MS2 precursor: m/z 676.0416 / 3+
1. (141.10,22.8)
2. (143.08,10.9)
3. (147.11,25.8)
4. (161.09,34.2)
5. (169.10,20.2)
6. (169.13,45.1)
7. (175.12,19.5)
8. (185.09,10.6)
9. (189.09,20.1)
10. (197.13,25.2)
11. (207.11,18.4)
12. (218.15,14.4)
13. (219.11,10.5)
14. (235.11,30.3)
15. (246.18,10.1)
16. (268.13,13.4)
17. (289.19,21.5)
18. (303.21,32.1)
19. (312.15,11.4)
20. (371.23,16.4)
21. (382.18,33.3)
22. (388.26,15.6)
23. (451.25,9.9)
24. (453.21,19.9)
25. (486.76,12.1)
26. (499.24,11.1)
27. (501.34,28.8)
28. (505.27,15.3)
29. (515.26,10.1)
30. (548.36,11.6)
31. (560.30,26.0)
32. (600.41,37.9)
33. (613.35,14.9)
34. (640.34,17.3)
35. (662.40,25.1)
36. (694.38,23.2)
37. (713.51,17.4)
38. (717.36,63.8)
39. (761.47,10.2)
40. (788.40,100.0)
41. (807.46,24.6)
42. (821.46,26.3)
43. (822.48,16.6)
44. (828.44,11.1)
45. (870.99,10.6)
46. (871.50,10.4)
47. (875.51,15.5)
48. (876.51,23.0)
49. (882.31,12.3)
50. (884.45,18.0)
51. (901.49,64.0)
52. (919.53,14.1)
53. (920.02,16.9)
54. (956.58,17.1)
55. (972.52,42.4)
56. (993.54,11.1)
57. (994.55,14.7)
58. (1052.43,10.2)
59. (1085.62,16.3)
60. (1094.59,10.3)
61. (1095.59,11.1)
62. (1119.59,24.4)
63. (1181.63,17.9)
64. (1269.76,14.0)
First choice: TSPVDEKALQ(deam)DQLVLVAAK, 98%
PTMs: deamidation on Q10; Theoretical neutral mass: 2025.0994 Da; Intensity explained: 24%; Bond coverage: 11 of 18; From protein: Angiotensinogen (AGT, P01019); Residues: 67-85; Observed mass: 2025.103 Da
Identified fragments:
1. (141.10,22.8) [none]
2. (143.08,10.9) [none]
3. (147.11,25.8) [y1]
4. (161.09,34.2) [a2]
5. (169.10,20.2) [none]
6. (169.13,45.1) [none]
7. (175.12,19.5) [none]
8. (185.09,10.6) [none]
9. (189.09,20.1) [b2]
10. (197.13,25.2) [none]
11. (207.11,18.4) [none]
12. (218.15,14.4) [y2]
13. (219.11,10.5) [none]
14. (235.11,30.3) [none]
15. (246.18,10.1) [none]
16. (268.13,13.4) [b3-H2O]
17. (289.19,21.5) [y3]
18. (303.21,32.1) [none]
19. (312.15,11.4) [internal PVD]
20. (371.23,16.4) [y4-NH3]
21. (382.18,33.3) [none]
22. (388.26,15.6) [y4]
23. (451.25,9.9) [none]
24. (453.21,19.9) [none]
25. (486.76,12.1) [none]
26. (499.24,11.1) [none]
27. (501.34,28.8) [y5]
28. (505.27,15.3) [none]
29. (515.26,10.1) [none]
30. (548.36,11.6) [none]
31. (560.30,26.0) [none]
32. (600.41,37.9) [y6]
33. (613.35,14.9) [y17³⁺]
34. (640.34,17.3) [none]
35. (662.40,25.1) [none]
36. (694.38,23.2) [none]
37. (713.51,17.4) [none]
38. (717.36,63.8) [none]
39. (761.47,10.2) [none]
40. (788.40,100.0) [none]
41. (807.46,24.6) [none]
42. (821.46,26.3) [y15²⁺]
43. (822.48,16.6) [none]
44. (828.44,11.1) [none]
45. (870.99,10.6) [y16²⁺]
46. (871.50,10.4) [none]
47. (875.51,15.5) [none]
48. (876.51,23.0) [none]
49. (882.31,12.3) [none]
50. (884.45,18.0) [none]
51. (901.49,64.0) [none]
52. (919.53,14.1) [none]
53. (920.02,16.9) [none]
54. (956.58,17.1) [y9]
55. (972.52,42.4) [none]
56. (993.54,11.1) [none]
57. (994.55,14.7) [none]
58. (1052.43,10.2) [none]
59. (1085.62,16.3) [y10]
60. (1094.59,10.3) [none]
61. (1095.59,11.1) [none]
62. (1119.59,24.4) [none]
63. (1181.63,17.9) [none]
64. (1269.76,14.0) [none]

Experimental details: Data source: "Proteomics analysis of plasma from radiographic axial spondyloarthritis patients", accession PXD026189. The sample was taken from Homo sapiens. Sample conditions: material: depleted plasma; time: baseline; treatment: none (pre-treatment); clinical group: axial spondyloarthritis, non-responder. Proteins were proteolysed with trypsin. Note that the instrument was Q Exactive HF.